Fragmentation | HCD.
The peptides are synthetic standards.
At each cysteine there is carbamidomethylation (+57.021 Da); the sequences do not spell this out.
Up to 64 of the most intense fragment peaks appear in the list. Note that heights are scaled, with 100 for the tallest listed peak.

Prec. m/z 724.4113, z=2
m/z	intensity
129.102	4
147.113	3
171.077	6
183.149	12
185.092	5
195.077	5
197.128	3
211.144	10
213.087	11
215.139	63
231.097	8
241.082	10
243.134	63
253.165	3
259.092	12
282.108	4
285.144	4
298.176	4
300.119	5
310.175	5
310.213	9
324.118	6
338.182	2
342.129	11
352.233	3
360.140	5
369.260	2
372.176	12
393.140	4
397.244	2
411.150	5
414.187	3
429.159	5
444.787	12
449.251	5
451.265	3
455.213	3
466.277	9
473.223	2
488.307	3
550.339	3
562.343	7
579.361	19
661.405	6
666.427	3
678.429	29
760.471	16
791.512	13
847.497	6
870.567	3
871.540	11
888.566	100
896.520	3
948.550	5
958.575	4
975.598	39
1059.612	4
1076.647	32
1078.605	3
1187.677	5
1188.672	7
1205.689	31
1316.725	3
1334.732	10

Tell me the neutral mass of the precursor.
Neutral mass: 1446.808 Da; formula: (m/z − 1.00728) × 2.

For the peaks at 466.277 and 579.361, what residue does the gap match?
Delta = 113.084; match: leucine or isoleucine (L/I) (residue mass 113.084).

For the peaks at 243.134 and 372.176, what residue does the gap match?
The step is 129.042; glutamate (E) has residue mass 129.043 and matches it.

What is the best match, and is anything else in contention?
IEETSPIVLRYK
How sure: confident, 99%

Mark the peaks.
mz,ion
129.102,y1-H2O
147.113,y1
183.149,int PI-CO
185.092,int SP
211.144,int PI
213.087,int ET-H2O
215.139,a2
231.097,int ET
241.082,int EE-H2O
243.134,b2
259.092,int EE
298.176,int SPI
310.175,y2
310.213,int PIV
342.129,int EET-H2O
360.140,int EET
369.260,int VLR
372.176,b3
397.244,int SPIV
444.787,y7++
449.251,y3-NH3
455.213,b4-H2O
466.277,y3
473.223,b4
488.307,y8++
579.361,y4
661.405,y5-NH3
678.429,y5
791.512,y6
871.540,y7-NH3
888.566,y7
958.575,y8-NH3
975.598,y8
1059.612,y9-NH3
1076.647,y9
1187.677,y10-H2O
1188.672,y10-NH3
1205.689,y10
1316.725,y11-H2O
1334.732,y11

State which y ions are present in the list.
y1, y2, y3, y4, y5, y6, y7, y8, y9, y10 and y11.

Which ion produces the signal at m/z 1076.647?
The peak at m/z 1076.647 is assigned to y9, which represents the last 9 residues (TSPIVLRYK), charge 1+.